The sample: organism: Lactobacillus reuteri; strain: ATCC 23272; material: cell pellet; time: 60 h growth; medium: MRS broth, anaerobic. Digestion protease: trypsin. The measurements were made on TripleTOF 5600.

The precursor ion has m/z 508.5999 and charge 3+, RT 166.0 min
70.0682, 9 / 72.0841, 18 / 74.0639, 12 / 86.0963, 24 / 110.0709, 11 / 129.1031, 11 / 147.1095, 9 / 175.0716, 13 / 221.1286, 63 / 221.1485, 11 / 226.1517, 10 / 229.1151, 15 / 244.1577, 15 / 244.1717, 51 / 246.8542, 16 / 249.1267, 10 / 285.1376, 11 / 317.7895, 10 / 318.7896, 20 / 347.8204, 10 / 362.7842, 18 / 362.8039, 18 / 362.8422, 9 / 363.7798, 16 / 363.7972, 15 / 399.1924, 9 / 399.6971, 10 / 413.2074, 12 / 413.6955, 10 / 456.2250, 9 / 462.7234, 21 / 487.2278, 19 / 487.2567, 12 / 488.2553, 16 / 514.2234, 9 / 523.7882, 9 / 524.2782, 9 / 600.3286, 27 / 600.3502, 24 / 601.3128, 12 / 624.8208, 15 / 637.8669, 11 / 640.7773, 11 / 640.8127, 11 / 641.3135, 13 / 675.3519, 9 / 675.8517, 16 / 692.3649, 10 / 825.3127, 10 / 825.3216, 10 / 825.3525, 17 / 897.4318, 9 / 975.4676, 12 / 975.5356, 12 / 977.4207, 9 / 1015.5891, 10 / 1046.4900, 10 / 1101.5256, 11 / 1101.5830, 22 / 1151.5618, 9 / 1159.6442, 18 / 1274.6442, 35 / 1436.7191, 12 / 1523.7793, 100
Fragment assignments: immonium L/I (86.0963), immonium H (110.0709), y1-H2O+ (129.1031), y1+ (147.1095), b2+ (175.0716), y2-H2O+ (226.1517), y2+ (244.1717), y4-NH3+ (413.2074), b8++ (462.7234), y5+ (487.2567), y6+ (600.3286), y11++ (624.8208), b12++ (640.8127), b12++ isotope (641.3135), y12++ (675.3519), b7+ (825.3525), y10+ (1101.5830), b11+ (1151.5618), y13+ (1436.7191), parent+ (1523.7793)
Peptide: SSTFHQHVLGGEPK [0.99]
Modified residues: none; Elemental formula: C67H102N20O21; Calculated monoisotopic mass: 1522.7528 Da; Error: +16.4 ppm; Intensity explained: 40%; Bonds covered: 10 of 13; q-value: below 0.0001; Protein's organism: Limosilactobacillus reuteri; Observed mass: 1522.778 Da